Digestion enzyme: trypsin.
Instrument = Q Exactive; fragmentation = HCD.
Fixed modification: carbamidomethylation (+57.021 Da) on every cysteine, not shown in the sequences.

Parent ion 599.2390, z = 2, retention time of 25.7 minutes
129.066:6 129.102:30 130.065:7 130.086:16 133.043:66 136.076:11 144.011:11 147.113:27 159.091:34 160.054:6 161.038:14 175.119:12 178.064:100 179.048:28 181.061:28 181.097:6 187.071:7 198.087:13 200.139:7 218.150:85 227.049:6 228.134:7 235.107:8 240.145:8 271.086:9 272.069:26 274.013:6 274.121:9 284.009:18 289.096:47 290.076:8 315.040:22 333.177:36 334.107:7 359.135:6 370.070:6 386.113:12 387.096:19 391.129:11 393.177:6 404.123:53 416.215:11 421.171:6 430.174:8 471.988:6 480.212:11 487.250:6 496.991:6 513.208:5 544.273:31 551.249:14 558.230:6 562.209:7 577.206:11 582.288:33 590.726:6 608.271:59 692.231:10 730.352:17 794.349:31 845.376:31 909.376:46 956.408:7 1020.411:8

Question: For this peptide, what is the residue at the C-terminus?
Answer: Lysine (K)

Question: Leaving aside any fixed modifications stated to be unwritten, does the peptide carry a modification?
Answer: Yep: oxidation on M7.

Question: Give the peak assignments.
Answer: 147.113 [y1 +K]; 218.150 [y2 +A]; 333.177 [y3 +D]; 480.212 [y4 +M(ox)]; 551.249 [y5 +A]; 608.271 [y6 +G]; 794.349 [y7 +W]; 909.376 [y8 +D]; 289.096 [b2 +CQ]; 404.123 [b3 +D]; 129.102 [y1-H2O]; 130.086 [y1-NH3]; 200.139 [y2-H2O]; 416.215 [y4-CH4SO]; 487.250 [y5-CH4SO]; 544.273 [y6-CH4SO]; 730.352 [y7-CH4SO]; 845.376 [y8-CH4SO]; 1020.411 [y9-NH3]; 271.086 [b2-H2O]; 272.069 [b2-NH3]; 386.113 [b3-H2O]; 387.096 [b3-NH3]; 133.043 [a1]; 590.726 [parent-NH3^2+]; 129.066 [internal GA]; 187.071 [internal DA]; 334.107 [internal AM(ox)D]; 359.135 [internal DWG]; 391.129 [internal GAM(ox)D]; 430.174 [internal QDW]; 159.091 [imm. W]

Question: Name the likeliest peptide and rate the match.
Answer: CQDWGAM(ox)DAK
Match probability: 0.99
Competing matches: none

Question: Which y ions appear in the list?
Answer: y1, y2, y3, y4, y5, y6, y7 and y8.

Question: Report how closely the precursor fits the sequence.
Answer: The calculated m/z is 599.2368, so the error is +3.7 ppm.

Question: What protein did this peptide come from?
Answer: Gamma-crystallin C (CRYGC, P07315), residues 154 to 163.